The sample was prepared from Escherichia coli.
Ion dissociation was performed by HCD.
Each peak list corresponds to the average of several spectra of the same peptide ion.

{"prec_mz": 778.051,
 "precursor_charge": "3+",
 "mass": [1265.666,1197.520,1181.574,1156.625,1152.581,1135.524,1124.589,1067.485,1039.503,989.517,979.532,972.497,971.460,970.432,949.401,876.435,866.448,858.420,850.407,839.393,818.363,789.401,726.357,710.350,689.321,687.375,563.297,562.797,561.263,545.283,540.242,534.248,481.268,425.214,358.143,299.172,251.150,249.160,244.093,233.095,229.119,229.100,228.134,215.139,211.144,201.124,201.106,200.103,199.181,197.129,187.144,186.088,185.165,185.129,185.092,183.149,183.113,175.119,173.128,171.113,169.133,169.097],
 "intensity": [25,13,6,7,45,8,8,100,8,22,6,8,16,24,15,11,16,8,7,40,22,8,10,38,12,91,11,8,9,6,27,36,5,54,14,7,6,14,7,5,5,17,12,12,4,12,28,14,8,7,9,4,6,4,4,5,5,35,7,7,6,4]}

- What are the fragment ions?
  171.11 [int GL], 173.13 [int SL-CO], 175.12 [y1], 183.11 [int SL-H2O], 183.15 [int LP-CO], 186.09 [int NA], 200.10 [int AQ], 201.11 [int PM-CO], 201.12 [int SL], 211.14 [int LP], 228.13 [b2], 229.10 [int PM], 229.12 [int LN(deam)], 299.17 [b3], 358.14 [int PME], 425.21 [y3], 534.25 [y9^2], 540.24 [y4], 563.30 [int PHGASL], 710.35 [y6], 789.40 [b8], 839.39 [y7], 858.42 [b9-H2O], 876.44 [b9], 970.43 [y8], 972.50 [b10-NH3], 989.52 [b10], 1067.49 [y9], 1124.59 [a11], 1152.58 [b11], 1265.67 [b12]

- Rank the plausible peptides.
  LNAQPHGASLYLPMEGLN(deam)SYR, secure